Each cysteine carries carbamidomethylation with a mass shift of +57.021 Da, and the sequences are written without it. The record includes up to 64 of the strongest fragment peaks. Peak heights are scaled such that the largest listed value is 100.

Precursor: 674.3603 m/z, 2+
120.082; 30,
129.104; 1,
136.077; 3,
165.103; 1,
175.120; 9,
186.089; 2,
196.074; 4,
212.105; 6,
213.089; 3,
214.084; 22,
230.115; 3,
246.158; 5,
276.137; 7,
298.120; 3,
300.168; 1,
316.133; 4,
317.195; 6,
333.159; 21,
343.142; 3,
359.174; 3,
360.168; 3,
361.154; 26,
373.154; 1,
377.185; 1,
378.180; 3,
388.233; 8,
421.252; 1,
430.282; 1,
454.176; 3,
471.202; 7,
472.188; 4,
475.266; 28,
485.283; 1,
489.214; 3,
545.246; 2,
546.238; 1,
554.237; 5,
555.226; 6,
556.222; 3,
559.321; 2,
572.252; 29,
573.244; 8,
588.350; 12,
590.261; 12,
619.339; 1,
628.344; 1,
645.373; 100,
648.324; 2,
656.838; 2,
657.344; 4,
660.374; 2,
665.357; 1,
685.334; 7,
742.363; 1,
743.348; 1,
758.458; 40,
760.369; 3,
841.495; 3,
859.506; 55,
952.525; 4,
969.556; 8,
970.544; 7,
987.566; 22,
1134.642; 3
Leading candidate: (ac)-GNFQTIGLSAAAR
Confidence: very strong, 99%
Chemical formula: C58H94N18O19; Share of listed intensity explained: 88%; Observed mass: 1346.706 Da; Order not shown by the fragments: G1-N2
Annotated peaks:
120.082: imm(F)
175.120: y1
186.089: a2
196.074: b2-H2O
212.105: QT-H2O internal
214.084: b2
230.115: QT internal
246.158: y2
276.137: FQ internal
300.168: y3-NH3
317.195: y3
333.159: a3
343.142: b3-H2O
359.174: FQT-H2O internal
361.154: b3
377.185: FQT internal
388.233: y4
421.252: y9-H2O++
471.202: b4-H2O
472.188: b4-NH3
475.266: y5
485.283: y10-H2O++
489.214: b4
572.252: b5-H2O
588.350: y6
590.261: b5
628.344: y7-NH3
645.373: y7
665.357: precursor-H2O++
685.334: b6-H2O
742.363: b7-H2O
743.348: b7-NH3
758.458: y8
760.369: b7
841.495: y9-H2O
859.506: y9
969.556: y10-H2O
970.544: y10-NH3
987.566: y10
1134.642: y11

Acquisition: Sample species: Homo sapiens. The digest was prepared with trypsin. MS2 fragmentation method: HCD.